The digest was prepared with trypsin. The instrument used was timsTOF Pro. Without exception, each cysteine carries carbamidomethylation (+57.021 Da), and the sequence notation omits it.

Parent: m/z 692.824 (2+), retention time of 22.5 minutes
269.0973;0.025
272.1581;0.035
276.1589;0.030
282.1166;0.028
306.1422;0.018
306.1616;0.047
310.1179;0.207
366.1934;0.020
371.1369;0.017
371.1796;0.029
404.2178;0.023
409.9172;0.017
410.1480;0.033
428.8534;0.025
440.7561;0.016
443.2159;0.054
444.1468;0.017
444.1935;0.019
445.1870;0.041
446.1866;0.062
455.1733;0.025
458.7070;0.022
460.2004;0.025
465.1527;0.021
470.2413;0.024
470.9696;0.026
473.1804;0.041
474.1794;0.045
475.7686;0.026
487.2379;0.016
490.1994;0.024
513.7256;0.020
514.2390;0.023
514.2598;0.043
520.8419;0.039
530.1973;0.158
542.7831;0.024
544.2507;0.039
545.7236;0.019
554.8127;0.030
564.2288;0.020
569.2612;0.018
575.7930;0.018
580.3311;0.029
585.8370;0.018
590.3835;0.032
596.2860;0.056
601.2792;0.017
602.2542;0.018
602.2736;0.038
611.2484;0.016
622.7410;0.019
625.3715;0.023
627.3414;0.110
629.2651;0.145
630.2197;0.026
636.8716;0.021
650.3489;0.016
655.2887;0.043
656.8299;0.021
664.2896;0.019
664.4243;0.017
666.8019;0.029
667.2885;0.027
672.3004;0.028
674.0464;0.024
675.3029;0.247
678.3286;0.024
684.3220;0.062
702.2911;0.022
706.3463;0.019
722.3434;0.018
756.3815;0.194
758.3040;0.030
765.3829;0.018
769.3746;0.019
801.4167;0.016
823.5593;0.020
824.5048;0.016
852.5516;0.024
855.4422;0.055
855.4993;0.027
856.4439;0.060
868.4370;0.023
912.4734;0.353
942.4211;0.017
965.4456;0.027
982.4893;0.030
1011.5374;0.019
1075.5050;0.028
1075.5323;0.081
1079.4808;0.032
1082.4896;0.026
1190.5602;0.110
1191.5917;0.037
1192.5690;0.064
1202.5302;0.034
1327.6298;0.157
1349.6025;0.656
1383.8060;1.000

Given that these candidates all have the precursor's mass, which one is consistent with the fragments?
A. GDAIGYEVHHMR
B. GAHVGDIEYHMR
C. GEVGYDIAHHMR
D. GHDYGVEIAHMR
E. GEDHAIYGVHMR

The peptide is GHDYGVEIAHMR (D). Looking at matched b and y ions, we get 5 for A, 5 for B, 5 for C, 17 for D and 5 for E.

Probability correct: 99%
Interpreted peaks: 282.1166 -> a3, 306.1616 -> y2, 310.1179 -> b3, 443.2159 -> y3, 455.1733 -> b4-H2O, 473.1804 -> b4, 514.2598 -> y4, 530.1973 -> b5, 611.2484 -> b6-H2O, 627.3414 -> y5, 629.2651 -> b6, 684.3220 -> p-NH3^2, 756.3815 -> y6, 758.3040 -> b7, 855.4422 -> y7, 856.4439 -> y7 13C, 912.4734 -> y8, 942.4211 -> b9, 1075.5323 -> y9, 1079.4808 -> b10, 1190.5602 -> y10, 1327.6298 -> y11